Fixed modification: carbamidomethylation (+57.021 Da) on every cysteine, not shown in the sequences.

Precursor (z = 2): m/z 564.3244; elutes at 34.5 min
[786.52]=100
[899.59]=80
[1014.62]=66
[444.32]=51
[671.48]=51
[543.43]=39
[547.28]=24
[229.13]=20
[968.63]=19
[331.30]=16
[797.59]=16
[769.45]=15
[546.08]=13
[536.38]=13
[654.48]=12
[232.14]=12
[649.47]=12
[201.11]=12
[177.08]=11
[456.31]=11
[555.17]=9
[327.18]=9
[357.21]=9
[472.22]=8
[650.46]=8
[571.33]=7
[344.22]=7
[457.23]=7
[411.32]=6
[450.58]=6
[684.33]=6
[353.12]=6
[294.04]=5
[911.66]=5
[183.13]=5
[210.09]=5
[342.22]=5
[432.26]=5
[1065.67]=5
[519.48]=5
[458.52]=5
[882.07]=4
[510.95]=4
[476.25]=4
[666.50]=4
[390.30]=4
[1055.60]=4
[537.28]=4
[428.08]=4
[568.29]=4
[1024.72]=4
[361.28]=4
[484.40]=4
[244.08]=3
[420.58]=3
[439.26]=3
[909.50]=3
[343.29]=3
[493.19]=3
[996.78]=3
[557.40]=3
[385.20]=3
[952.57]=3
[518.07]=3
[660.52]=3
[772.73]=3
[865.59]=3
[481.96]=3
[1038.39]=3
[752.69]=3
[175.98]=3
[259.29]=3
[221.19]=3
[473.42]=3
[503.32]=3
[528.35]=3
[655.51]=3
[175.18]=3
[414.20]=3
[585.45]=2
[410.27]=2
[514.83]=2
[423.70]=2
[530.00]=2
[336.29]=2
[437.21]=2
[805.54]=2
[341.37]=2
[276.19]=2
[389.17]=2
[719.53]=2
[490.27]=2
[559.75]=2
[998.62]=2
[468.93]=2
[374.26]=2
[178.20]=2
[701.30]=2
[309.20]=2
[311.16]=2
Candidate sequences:
#1 IDIDQVIVGR (confident, 99%)
Mods: none; Molecular formula: C49H86N14O16; Explained intensity: 59%; Backbone bonds with an ion: 9 of 9; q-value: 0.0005
Labelled peaks: 175.18 = y1 | 201.11 = a2 | 229.13 = b2 | 232.14 = y2 | 331.30 = y3 | 342.22 = b3 | 439.26 = b4-H2O | 444.32 = y4 | 543.43 = y5 | 555.17 = precursor-H2O++ | 568.29 = b5-NH3 | 654.48 = y6-NH3 | 655.51 = y6-NH3 iso1 | 666.50 = b6-H2O | 671.48 = y6 | 684.33 = b6 | 769.45 = y7-NH3 | 786.52 = y7 | 797.59 = b7 | 899.59 = y8 | 1014.62 = y9

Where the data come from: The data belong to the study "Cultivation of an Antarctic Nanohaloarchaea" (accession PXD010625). Sample details: run type: fraction series; organism: Candidatus Nanohaloarchaeum antarcticus with Halorubrum lacusprofundi (enrichment co-culture); material: cells (whole cell protein extract); extract: SDS-PAGE gel slice, in-gel trypsin digest; fraction: gel slice 175-315 kDa. Digestion: trypsin. Instrument for these spectra: Orbitrap Fusion Lumos. The fragment scans are low resolution (about ±0.5 m/z).